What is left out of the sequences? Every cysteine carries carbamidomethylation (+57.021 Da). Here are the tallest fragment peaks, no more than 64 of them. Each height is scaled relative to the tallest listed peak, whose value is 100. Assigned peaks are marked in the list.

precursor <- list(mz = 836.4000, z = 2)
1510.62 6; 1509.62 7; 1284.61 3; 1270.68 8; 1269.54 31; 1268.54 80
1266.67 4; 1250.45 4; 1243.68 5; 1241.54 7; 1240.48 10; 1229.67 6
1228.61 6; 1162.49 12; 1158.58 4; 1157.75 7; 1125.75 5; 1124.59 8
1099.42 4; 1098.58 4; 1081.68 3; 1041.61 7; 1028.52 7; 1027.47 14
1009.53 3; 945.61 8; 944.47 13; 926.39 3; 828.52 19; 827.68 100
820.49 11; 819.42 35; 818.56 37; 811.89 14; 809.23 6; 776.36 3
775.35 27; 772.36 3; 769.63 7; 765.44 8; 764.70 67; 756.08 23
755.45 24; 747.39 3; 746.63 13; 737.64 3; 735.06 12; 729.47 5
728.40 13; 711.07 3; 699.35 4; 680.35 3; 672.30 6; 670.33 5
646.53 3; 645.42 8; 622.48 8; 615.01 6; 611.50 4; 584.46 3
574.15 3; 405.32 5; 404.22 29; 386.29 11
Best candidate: unassigned
Observed mass: 1670.785 Da

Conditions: Species of origin: Homo sapiens. Recorded for this sample: strain: BT474; material: isolated integrin-associated adhesion complexes. Instrument: LTQ FT. Fragment tolerance: 0.5 m/z.